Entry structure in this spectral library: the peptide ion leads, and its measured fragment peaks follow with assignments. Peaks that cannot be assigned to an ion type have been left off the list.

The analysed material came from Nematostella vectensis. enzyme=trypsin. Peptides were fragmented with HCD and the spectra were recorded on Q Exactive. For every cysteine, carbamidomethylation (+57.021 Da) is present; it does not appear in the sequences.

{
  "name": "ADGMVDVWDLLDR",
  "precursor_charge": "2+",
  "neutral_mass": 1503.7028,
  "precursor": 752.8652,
  "msms": [[104.054, 24, "imm. M"], [159.092, 19, "imm. W"], [175.120, 38, "y1"], [187.072, 20, "b2"], [189.071, 18, "int. GM"], [215.103, 11, "int. VD"], [244.094, 85, "b3"], [288.138, 11, "int. GMV"], [304.097, 14, "int. DGM"], [347.141, 18, "a4"], [375.134, 26, "b4"], [403.166, 16, "int. DGMV"], [403.230, 5, "y3"], [474.200, 6, "b5"], [516.316, 29, "y4"], [571.217, 6, "b6-H2O"], [589.230, 6, "b6"], [631.340, 23, "y5"], [817.423, 71, "y6"], [916.488, 32, "y7"], [1031.519, 100, "y8"], [1130.586, 65, "y9"]]
}
Probability: 99%

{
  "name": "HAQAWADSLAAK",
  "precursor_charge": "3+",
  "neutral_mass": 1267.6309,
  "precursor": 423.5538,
  "msms": [[110.072, 56, "imm. H"], [129.103, 43, "y1-H2O"], [130.087, 12, "y1-NH3"], [147.113, 23, "y1"], [159.092, 100, "imm. W"], [187.072, 7, "int. AD"], [201.124, 9, "y2-NH3"], [209.104, 20, "b2"], [218.151, 16, "y2"], [289.190, 15, "y3"], [297.644, 8, "b5²⁺"], [316.153, 7, "int. DSL"], [319.152, 22, "b3-H2O"], [337.162, 22, "b3"], [387.189, 9, "int. ADSL"], [408.200, 46, "b4"], [489.304, 19, "y5"], [594.279, 9, "b5"], [604.332, 25, "y6"], [675.369, 26, "y7"]]
}
Probability: 99%